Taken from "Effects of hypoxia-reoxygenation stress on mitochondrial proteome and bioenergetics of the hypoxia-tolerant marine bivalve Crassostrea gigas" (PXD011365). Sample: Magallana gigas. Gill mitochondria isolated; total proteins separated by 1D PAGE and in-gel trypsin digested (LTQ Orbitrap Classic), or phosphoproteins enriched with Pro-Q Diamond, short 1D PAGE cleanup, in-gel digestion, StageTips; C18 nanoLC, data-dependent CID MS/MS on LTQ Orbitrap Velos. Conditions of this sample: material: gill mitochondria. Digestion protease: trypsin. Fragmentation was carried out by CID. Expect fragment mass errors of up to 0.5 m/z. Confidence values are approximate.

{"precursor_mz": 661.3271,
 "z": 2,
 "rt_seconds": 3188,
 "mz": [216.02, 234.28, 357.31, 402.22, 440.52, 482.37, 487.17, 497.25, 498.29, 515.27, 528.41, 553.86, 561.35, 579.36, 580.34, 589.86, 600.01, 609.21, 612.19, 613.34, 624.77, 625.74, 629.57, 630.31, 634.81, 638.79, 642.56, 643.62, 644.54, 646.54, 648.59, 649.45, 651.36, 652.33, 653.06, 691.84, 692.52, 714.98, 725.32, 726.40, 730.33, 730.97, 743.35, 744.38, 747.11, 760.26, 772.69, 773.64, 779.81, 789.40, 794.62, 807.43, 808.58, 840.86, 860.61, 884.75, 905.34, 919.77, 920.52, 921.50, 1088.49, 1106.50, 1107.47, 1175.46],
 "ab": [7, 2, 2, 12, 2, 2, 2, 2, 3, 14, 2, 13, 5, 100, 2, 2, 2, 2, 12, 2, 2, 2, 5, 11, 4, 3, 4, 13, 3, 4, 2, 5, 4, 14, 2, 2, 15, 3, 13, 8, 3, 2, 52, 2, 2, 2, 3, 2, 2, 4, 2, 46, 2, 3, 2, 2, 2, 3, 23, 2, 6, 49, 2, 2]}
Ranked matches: {"SQWLDIPTM(ox)SK": "99%"}
Molecular formula: C58H92N14O19S
Theoretical neutral mass: 1320.6384 Da
Matched intensity: 77%
Cleavages seen: 6 of 10
Source protein: Branched-chain-amino-acid aminotransferase (A0A8W8N8Y6)
Species: Magallana gigas
Observed mass: 1320.640 Da
Assigned peaks:
579.36  y5
692.52  y6
807.43  y7
920.52  y8
1106.50  y9
553.86  y9^2
402.22  b3
515.27  b4
630.31  b5
743.35  b6
1088.49  b9
561.35  y5-18
789.40  y7-18
497.25  b4-18
498.29  b4-17
612.19  b5-18
725.32  b6-18
652.33  prec-18^2
580.34  y5 isotope
744.38  b6 isotope
808.58  y7 isotope
921.50  y8 isotope
1107.47  y9 isotope